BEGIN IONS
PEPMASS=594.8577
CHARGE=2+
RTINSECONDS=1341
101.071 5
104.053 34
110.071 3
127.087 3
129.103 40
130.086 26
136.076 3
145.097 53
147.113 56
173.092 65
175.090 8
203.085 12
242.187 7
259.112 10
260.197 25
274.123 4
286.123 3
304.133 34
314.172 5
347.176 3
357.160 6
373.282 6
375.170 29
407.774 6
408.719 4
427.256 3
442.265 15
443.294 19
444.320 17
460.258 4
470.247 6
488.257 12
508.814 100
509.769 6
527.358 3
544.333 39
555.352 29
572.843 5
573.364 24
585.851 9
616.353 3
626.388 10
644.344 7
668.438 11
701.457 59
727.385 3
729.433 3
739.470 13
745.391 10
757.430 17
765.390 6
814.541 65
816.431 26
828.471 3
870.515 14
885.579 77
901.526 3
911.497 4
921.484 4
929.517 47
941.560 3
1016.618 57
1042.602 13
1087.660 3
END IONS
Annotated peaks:
- y1 +K, 147.113
- y2 +I, 260.197
- y3 +L, 373.282
- y4 +A, 444.320
- y5 +E, 573.364
- y6 +K, 701.457
- y7 +L, 814.541
- y7(2+), 407.774
- y8 +A, 885.579
- y8(2+), 443.294
- y9 +M, 1016.618
- y9(2+), 508.814
- y10 +A, 1087.660
- y10(2+), 544.333
- b2 +TA, 173.092
- b3 +M, 304.133
- b4 +A, 375.170
- b5 +L, 488.257
- b6 +K, 616.353
- b7 +E, 745.391
- b8 +A, 816.431
- b8(2+), 408.719
- b9 +L, 929.517
- b10 +I, 1042.602
- y1-18, 129.103
- y1-17, 130.086
- y2-18, 242.187
- y5-18, 555.352
- b3-18, 286.123
- b4-18, 357.160
- b5-18, 470.247
- b7-18, 727.385
- b9-18, 911.497
- a2, 145.097
- a4, 347.176
- a5, 460.258
- a9, 901.526
- precursor-18(2+), 585.851
- int AM-28, 175.090
- int AM, 203.085
- int AMA, 274.123
- int EAL, 314.172
- int EALI, 427.256
- int ALKE, 442.265
- imm. M, 104.053
Candidate peptides:
1) TAMALKEALIK (0.99)
Modified residues: none
Chemical formula: C53H97N13O15S
Calculated monoisotopic mass: 1187.6948 Da
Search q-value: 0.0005
Peptide ends: one end was not made by the enzyme
Order not fixed by the main ion series: none

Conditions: Organisms in this study: Nitratidesulfovibrio vulgaris str. Hildenborough and Methanococcus maripaludis S2. The enzyme used for digestion was trypsin. Acquisition: HCD on Orbitrap Exploris 480.